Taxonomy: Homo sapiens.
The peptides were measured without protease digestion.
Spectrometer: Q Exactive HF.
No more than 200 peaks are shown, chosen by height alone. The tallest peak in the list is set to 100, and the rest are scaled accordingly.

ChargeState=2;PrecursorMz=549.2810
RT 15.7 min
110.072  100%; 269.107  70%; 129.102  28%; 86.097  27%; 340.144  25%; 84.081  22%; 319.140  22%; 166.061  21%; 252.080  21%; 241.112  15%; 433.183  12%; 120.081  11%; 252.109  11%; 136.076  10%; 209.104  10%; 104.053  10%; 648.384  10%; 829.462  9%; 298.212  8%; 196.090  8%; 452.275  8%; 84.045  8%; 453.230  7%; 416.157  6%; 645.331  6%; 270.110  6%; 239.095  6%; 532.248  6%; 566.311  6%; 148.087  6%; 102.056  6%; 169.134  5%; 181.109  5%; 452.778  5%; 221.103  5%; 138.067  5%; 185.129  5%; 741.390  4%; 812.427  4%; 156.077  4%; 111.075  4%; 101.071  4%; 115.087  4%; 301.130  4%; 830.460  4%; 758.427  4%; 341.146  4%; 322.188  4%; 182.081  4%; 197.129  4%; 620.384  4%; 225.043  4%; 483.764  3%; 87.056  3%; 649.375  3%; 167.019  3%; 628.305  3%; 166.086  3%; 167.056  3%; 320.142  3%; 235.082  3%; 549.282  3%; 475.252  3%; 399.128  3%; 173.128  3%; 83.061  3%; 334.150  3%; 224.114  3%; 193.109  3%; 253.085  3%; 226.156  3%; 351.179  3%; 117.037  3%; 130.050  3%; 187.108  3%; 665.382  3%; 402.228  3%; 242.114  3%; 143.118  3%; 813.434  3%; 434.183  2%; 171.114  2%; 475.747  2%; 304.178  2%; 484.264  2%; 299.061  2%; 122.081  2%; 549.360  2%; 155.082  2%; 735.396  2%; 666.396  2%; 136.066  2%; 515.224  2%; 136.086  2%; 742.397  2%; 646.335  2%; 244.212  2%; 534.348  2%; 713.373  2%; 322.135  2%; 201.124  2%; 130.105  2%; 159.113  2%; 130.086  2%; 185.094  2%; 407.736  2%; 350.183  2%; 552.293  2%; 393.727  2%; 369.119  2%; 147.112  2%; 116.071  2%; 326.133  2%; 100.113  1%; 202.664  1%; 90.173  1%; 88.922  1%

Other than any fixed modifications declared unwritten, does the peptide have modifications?
No, nothing to report.

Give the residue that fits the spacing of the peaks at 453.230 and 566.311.
Delta = 113.081; match: leucine or isoleucine (L/I) (residue mass 113.084).

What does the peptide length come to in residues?
A total of 9 residues.

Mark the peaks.
86.097 = Imm-L/I; 87.056 = Imm-N; 104.053 = Imm-M; 110.072 = Imm-H; 111.075 = Imm-H isotope; 136.076 = Imm-Y; 181.109 = int. HA-CO; 182.081 = y1+; 185.129 = int. AL; 209.104 = int. HA; 224.114 = int. NH-CO; 241.112 = a2+; 242.114 = a2+ isotope; 252.109 = int. NH; 269.107 = b2+; 270.110 = b2+ isotope; 298.212 = int. ALL; 301.130 = y2-H2O+; 319.140 = y2+; 320.142 = y2+ isotope; 322.135 = b3-H2O+; 322.188 = int. HAL; 340.144 = b3+; 341.146 = b3+ isotope; 351.179 = int. VNH; 416.157 = y3-NH3+; 433.183 = y3+; 434.183 = y3+ isotope; 453.230 = b4+; 475.252 = y8-NH3++; 483.764 = y8++; 484.264 = y8++ isotope; 515.224 = y4-NH3+; 532.248 = y4+; 549.282 = precursor++; 566.311 = b5+; 628.305 = y5-NH3+; 645.331 = y5+; 646.335 = y5+ isotope; 665.382 = b6+; 741.390 = y6-NH3+; 742.397 = y6-NH3+ isotope; 758.427 = y6+; 812.427 = y7-NH3+; 813.434 = y7-NH3+ isotope; 829.462 = y7+; 830.460 = y7+ isotope

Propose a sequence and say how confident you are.
MHALLVNHY [firm]

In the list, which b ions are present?
b2, b3, b4, b5 and b6.

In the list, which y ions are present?
y1, y2, y3, y4, y5, y6, y7 and y8.

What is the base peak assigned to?
Peak at m/z 110.072, assigned Imm-H: the immonium ion of histidine.